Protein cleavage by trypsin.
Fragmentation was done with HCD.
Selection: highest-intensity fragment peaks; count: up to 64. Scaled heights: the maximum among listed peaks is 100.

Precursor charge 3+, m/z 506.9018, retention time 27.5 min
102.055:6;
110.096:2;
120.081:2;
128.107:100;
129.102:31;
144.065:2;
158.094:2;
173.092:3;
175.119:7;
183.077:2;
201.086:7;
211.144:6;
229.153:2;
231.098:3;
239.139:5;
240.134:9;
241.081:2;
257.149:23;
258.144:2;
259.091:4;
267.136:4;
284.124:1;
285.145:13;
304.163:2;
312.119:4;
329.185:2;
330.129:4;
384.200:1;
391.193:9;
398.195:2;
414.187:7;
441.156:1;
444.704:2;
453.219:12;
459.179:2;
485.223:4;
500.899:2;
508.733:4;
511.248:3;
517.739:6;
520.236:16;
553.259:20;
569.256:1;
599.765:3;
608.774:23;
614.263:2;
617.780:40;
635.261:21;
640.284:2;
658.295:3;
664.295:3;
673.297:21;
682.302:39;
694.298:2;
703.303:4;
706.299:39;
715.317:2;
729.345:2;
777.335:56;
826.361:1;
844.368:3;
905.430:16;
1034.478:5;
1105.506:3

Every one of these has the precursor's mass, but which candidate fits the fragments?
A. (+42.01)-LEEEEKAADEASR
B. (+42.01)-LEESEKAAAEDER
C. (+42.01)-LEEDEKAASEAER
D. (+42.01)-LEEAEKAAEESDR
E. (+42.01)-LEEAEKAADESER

Choose E, (+42.01)-LEEAEKAADESER. Matched b and y ions: 7 for A, 8 for B, 8 for C, 16 for D and 19 for E.

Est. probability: 0.99
Peak assignments:
175.119 y1
304.163 y2
391.193 y3
520.236 y4
635.261 y5
706.299 y6
777.335 y7
905.430 y8
453.219 y8 2+
1034.478 y9
517.739 y9 2+
1105.506 y10
553.259 y10 2+
617.780 y11 2+
682.302 y12 2+
285.145 b2
414.187 b3
485.223 b4
614.263 b5
158.094 y1-NH3
444.704 y8-NH3 2+
508.733 y9-H2O 2+
608.774 y11-H2O 2+
673.297 y12-H2O 2+
267.136 b2-H2O
398.195 b7-H2O 2+
128.107 a1
257.149 a2
500.899 parent-H2O 3+
173.092 int(EA-CO)
183.077 int(EA-H2O)
201.086 int(EA)
231.098 int(EE-CO)
240.134 int(EK-H2O)
241.081 int(EE-H2O)
258.144 int(EK)
259.091 int(EE)
312.119 int(EEA-H2O)
330.129 int(EEA)
102.055 imm(E)